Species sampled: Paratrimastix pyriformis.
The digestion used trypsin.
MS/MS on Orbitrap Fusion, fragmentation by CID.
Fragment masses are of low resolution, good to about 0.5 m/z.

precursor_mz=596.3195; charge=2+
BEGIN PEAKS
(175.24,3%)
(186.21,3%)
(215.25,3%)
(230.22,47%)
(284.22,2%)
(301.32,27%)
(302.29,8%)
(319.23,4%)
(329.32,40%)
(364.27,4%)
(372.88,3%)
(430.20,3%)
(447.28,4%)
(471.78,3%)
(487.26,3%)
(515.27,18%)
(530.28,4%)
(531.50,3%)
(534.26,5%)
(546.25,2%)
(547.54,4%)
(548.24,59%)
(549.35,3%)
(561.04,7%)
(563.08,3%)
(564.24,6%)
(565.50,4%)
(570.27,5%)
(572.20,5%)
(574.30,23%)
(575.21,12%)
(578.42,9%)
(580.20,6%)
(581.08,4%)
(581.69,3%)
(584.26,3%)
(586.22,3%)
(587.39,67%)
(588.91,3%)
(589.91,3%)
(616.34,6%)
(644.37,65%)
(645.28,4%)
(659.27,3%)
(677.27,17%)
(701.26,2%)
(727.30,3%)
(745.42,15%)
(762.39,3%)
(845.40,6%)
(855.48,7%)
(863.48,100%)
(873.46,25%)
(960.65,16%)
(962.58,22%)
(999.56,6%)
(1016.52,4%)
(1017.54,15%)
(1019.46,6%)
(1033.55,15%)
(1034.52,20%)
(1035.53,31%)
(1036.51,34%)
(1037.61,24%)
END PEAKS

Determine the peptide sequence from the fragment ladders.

Precursor m/z 596.3195 at 2+ works out to 1190.624 Da neutral mass.

y ladder, read from the C-terminal end, beginning with water plus a proton (19.018):
y1 175.24: +156.22 = R
y3 319.23: +143.99 = a gap that could be G + S
y4 447.28: +128.05 = Q
y5 548.24: +100.96 = T
y6 677.27: +129.03 = E
y7 863.48: +186.21 = W
Going from the last y ion to the whole peptide (MH+): 328.15 = V with the terminal +229.16

We read the b series from the N-terminus, starting from a proton (1.007):
b1 329.32: +328.31 = V with the terminal +229.16
b2 515.27: +185.95 = W
b3 644.37: +129.10 = E
b4 745.42: +101.05 = T
b5 873.46: +128.04 = Q
b6 960.65: +87.19 = S
b7 1017.54: +56.89 = G
From the last b ion up to MH+ less water: 156.08 = R

[+229.1629]-VWETQSGR is the matched peptide, and its calculated mass is 1190.625 Da.

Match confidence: confident
What each peak is:
863.48 y7
587.39 prec-H2O^2
644.37 b3
548.24 y5
329.32 b1
301.32 a1
873.46 b5
515.27 b2
677.27 y6
960.65 b6
1017.54 b7
745.42 b4
855.48 b5-H2O
999.56 b7-H2O
616.34 a3
645.28 b3+i
447.28 y4
530.28 y5-H2O
319.23 y3
549.35 y5+i
487.26 a2
175.24 y1
727.30 b4-H2O
659.27 y6-H2O
430.20 y4-NH3